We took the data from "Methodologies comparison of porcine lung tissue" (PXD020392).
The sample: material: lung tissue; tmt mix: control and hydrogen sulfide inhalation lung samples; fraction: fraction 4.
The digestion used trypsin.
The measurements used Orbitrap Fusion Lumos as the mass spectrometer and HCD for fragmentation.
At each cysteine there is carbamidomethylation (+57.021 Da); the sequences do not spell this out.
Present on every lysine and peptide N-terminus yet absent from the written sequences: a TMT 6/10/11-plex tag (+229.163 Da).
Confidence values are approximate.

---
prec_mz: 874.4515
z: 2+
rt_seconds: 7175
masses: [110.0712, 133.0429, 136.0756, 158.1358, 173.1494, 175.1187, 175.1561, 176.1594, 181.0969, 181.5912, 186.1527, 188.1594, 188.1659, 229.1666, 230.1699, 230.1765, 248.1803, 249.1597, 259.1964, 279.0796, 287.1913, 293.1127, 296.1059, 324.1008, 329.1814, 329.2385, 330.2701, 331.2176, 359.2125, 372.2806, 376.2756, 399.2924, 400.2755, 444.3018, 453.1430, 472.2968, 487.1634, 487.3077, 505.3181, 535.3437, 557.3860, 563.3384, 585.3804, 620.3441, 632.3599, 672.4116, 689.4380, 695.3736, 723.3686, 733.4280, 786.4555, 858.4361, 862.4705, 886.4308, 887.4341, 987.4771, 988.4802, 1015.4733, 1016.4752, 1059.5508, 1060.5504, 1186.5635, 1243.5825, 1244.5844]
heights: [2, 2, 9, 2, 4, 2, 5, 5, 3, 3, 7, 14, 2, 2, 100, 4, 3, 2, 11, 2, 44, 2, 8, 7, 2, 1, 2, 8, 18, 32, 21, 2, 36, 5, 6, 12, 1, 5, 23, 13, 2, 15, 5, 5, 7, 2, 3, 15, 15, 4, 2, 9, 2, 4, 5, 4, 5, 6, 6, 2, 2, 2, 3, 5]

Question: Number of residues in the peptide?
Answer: The peptide has 10 residues.

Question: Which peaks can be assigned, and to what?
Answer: 376.2756 = y1, 505.3181 = y2, 620.3441 = y3, 733.4280 = y4, 862.4705 = y5, 287.1913 = b1, 400.2755 = b2, 563.3384 = b3, 723.3686 = b4, 886.4308 = b5, 1015.4733 = b6, 1243.5825 = b8, 487.3077 = y2-H2O, 259.1964 = a1, 372.2806 = a2, 535.3437 = a3, 695.3736 = a4, 858.4361 = a5, 987.4771 = a6, 293.1127 = int YE, 296.1059 = int YC-CO, 324.1008 = int YC, 453.1430 = int CYE, 487.1634 = int YCY, 133.0429 = imm C(cam), 136.0756 = imm Y, 230.1699 = tag ion, 988.4802 = a6 13C, 1016.4752 = b6 13C, 1244.5844 = b8 13C

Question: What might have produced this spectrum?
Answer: GLYCYELDEK (almost certain)

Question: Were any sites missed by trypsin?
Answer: Zero missed sites.